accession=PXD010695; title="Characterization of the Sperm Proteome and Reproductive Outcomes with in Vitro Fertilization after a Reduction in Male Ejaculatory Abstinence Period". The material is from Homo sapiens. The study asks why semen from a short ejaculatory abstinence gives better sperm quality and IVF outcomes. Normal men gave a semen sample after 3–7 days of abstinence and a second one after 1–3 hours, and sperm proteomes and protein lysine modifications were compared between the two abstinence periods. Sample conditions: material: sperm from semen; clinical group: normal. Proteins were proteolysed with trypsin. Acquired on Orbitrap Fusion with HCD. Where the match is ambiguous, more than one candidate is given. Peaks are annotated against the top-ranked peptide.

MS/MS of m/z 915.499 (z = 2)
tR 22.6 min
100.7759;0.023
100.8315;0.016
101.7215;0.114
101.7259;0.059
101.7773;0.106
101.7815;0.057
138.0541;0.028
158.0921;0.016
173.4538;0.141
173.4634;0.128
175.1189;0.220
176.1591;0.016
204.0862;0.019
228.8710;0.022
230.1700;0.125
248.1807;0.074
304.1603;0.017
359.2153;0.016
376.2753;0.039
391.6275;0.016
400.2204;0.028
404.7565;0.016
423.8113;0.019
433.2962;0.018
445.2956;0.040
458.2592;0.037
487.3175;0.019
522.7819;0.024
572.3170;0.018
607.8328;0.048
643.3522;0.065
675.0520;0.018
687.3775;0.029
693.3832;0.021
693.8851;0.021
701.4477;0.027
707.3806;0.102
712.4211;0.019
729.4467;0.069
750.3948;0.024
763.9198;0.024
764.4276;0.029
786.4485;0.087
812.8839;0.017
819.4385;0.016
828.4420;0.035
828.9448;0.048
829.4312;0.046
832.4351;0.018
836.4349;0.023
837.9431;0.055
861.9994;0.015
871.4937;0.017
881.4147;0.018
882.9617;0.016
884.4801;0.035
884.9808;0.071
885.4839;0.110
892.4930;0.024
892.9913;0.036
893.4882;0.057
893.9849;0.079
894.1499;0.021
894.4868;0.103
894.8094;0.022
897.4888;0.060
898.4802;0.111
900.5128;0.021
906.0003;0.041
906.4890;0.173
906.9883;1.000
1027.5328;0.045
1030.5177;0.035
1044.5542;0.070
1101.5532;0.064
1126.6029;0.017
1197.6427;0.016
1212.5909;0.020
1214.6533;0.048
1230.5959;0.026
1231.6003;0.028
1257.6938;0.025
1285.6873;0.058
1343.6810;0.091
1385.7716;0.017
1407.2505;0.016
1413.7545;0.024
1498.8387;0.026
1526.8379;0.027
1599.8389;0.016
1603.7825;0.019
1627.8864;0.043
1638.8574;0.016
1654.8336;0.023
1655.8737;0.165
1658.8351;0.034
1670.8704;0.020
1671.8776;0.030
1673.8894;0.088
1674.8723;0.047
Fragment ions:
906.9883 → precursor-NH3++
175.1189 → y1
906.4890 → precursor-H2O++
1655.8737 → b13
230.1700 → cleaved tag
898.4802 → b6-NH3
707.3806 → b11++
1343.6810 → y12
786.4485 → y7
1044.5542 → b7
729.4467 → b4
643.3522 → b10++
1101.5532 → y10
1285.6873 → b10
1214.6533 → b9
828.9448 → b13++ isotope
607.8328 → b9++
1027.5328 → b7-NH3
1627.8864 → a13
1030.5177 → y9
828.4420 → b13++
764.4276 → b12++ isotope
687.3775 → y6
400.2204 → y3-NH3
1231.6003 → y11 isotope
1526.8379 → b12
701.4477 → a4
1230.5959 → y11
1498.8387 → a12
1257.6938 → a10
1413.7545 → b11
750.3948 → y13++
763.9198 → b12++
522.7819 → b7++
1212.5909 → y11-H2O
487.3175 → b2
712.4211 → b4-NH3
572.3170 → b8++
304.1603 → y2
1126.6029 → b8-NH3
158.0921 → y1-NH3
819.4385 → b13-H2O++
1197.6427 → b9-NH3
1638.8574 → b13-NH3
Proposed peptide: (tmt)-TRLEADEVAAQLER
Confidence: 99%
Molecular formula: C74[13C]4H133N22[15N]O27; Theoretical neutral mass: 1828.9846 Da; Share of listed intensity explained: 59%; Neutral mass: 1828.983 Da; Order taken from the database: D6-E7